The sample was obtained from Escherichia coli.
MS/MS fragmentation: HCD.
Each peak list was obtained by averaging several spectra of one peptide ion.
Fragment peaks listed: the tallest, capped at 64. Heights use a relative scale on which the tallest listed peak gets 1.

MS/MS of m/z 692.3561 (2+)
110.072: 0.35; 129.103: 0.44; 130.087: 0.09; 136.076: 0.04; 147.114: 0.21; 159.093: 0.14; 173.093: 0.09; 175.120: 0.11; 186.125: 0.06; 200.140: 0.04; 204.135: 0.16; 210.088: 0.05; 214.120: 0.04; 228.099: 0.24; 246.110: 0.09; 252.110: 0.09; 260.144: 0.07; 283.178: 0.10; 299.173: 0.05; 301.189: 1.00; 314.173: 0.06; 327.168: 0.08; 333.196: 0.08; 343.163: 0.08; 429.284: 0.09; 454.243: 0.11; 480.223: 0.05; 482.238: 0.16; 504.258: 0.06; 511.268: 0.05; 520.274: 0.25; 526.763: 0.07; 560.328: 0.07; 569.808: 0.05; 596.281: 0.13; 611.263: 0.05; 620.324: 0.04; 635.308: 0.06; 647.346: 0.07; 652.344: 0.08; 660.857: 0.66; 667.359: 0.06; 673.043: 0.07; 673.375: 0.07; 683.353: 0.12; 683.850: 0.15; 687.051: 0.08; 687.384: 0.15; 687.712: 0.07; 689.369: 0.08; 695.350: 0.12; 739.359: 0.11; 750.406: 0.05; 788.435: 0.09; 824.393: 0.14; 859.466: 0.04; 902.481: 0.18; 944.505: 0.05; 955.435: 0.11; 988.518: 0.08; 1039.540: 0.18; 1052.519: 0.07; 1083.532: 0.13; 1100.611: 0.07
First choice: GSTVHNVEMKPGK, probability 0.99
Modified residues: none | Elemental formula: C58H98N18O19S | Theoretical neutral mass: 1382.6976 Da | Explained intensity: 67% | Backbone bonds with an ion: 10 of 12 | Stretches of unproven order: G1-T3
Peak annotations:
110.072: 0.35 = immonium H; 129.103: 0.44 = y1-H2O; 130.087: 0.09 = y1-NH3; 136.076: 0.04 = ?; 147.114: 0.21 = y1; 159.093: 0.14 = ?; 173.093: 0.09 = ?; 175.120: 0.11 = ?; 186.125: 0.06 = y2-H2O; 200.140: 0.04 = ?; 204.135: 0.16 = y2; 210.088: 0.05 = ?; 214.120: 0.04 = internal NV; 228.099: 0.24 = b3-H2O; 246.110: 0.09 = b3; 252.110: 0.09 = internal HN; 260.144: 0.07 = internal MK; 283.178: 0.10 = y3-H2O; 299.173: 0.05 = ?; 301.189: 1.00 = y3; 314.173: 0.06 = ?; 327.168: 0.08 = b4-H2O; 333.196: 0.08 = ?; 343.163: 0.08 = internal NVE; 429.284: 0.09 = y4; 454.243: 0.11 = a5; 480.223: 0.05 = internal HNVE; 482.238: 0.16 = b5; 504.258: 0.06 = ?; 511.268: 0.05 = y9-H2O++; 520.274: 0.25 = y9++; 526.763: 0.07 = ?; 560.328: 0.07 = y5; 569.808: 0.05 = y10++; 596.281: 0.13 = b6; 611.263: 0.05 = ?; 620.324: 0.04 = ?; 635.308: 0.06 = ?; 647.346: 0.07 = ?; 652.344: 0.08 = ?; 660.857: 0.66 = ?; 667.359: 0.06 = a7; 673.043: 0.07 = ?; 673.375: 0.07 = ?; 683.353: 0.12 = prec-H2O++; 683.850: 0.15 = prec-NH3++; 687.051: 0.08 = ?; 687.384: 0.15 = ?; 687.712: 0.07 = ?; 689.369: 0.08 = y6; 695.350: 0.12 = b7; 739.359: 0.11 = ?; 750.406: 0.05 = ?; 788.435: 0.09 = y7; 824.393: 0.14 = b8; 859.466: 0.04 = ?; 902.481: 0.18 = y8; 944.505: 0.05 = ?; 955.435: 0.11 = b9; 988.518: 0.08 = ?; 1039.540: 0.18 = y9; 1052.519: 0.07 = ?; 1083.532: 0.13 = b10; 1100.611: 0.07 = ?